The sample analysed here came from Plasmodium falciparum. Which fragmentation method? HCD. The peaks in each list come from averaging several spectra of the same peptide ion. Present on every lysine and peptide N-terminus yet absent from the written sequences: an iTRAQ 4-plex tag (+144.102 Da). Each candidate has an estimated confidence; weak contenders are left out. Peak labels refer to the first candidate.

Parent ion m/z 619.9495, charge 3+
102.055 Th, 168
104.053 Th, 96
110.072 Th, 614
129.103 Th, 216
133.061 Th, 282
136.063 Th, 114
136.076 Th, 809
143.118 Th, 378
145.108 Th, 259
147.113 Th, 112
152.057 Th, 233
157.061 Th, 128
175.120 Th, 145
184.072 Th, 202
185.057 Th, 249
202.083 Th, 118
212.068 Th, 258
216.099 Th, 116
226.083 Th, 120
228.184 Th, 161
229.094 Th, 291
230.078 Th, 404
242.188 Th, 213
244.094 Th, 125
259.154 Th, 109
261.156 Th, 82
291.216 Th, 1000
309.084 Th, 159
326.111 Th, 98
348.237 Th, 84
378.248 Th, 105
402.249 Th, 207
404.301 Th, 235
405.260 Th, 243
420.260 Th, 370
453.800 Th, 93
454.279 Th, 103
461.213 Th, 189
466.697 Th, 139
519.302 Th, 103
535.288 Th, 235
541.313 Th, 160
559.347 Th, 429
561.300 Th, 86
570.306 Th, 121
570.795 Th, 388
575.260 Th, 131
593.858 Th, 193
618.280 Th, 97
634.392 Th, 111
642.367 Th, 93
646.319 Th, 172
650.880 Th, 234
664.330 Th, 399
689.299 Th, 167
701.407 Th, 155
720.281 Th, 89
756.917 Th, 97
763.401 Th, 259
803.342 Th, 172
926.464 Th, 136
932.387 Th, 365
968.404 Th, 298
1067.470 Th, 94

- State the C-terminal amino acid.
  Lysine, symbol K.

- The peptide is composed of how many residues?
  13 residues.

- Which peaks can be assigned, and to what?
  102.06: imm E, 136.08: imm Y, 145.11: tag ion, 291.22: y1, 402.25: y2-H2O, 420.26: y2, 461.21: b3, 535.29: y3, 575.26: b4, 646.32: y4-H2O, 664.33: y4, 689.30: b5, 763.40: y5, 803.34: b6, 926.46: y6, 932.39: b7

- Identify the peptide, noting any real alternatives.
  SNDNNNEYVEDEK
How sure: very strong
Also possible: n/a

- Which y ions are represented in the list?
  y1, y2, y3, y4, y5 and y6.

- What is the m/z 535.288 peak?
  The peak at m/z 535.288 comes from y3, that is, the last 3 residues (DEK), charge 1+.

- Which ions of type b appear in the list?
  b3, b4, b5, b6 and b7.